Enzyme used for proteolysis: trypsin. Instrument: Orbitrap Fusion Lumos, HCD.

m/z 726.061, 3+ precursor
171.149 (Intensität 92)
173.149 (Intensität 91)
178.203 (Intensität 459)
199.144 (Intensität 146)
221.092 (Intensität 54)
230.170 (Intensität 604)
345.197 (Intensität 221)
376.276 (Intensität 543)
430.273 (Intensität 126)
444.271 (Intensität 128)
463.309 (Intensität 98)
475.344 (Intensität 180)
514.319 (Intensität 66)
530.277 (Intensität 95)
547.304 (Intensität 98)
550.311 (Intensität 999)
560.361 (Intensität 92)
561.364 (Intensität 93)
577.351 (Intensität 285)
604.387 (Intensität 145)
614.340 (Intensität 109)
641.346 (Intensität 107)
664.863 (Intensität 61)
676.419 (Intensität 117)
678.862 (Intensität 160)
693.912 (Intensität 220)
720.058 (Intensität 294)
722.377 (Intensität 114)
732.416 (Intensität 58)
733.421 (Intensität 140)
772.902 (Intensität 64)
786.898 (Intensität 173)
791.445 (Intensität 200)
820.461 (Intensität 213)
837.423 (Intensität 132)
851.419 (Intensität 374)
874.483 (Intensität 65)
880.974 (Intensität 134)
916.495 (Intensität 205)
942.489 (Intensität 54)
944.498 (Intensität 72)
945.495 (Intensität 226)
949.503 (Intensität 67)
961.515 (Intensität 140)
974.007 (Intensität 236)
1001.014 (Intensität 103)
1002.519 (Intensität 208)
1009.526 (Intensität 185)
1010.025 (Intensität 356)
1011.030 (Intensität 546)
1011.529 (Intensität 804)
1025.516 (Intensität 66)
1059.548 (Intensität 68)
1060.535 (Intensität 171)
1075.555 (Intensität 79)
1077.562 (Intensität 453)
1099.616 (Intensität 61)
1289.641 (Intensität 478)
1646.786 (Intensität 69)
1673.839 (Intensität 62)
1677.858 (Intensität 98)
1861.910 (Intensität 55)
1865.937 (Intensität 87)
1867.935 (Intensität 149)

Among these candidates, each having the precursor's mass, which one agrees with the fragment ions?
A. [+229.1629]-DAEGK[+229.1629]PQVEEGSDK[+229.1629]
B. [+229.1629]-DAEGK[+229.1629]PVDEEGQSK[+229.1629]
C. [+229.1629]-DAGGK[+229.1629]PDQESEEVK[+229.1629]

The answer is [+229.1629]-DAGGK[+229.1629]PDQESEEVK[+229.1629], option C. Compare the matched b and y ions: 4 for A, 5 for B and 19 for C.

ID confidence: 99%
Assigned peaks: b7 2+ (550.311), tag ion (230.170), y1 (376.276), y9 (1289.641), y7 (1077.562), b12 2+ (851.419), precursor-H2O 3+ (720.058), b1 (345.197), y5 (820.461), y13 2+ (916.495), y2 (475.344), b11 2+ (786.898), y7-NH3 (1060.535), b9 2+ (678.862), y3 (604.387), y12 2+ (880.974), b5 2+ (444.271), b10 2+ (722.377), b8 2+ (614.340), b4 (530.277), y7-H2O (1059.548), y6 (949.503), b7 (1099.616)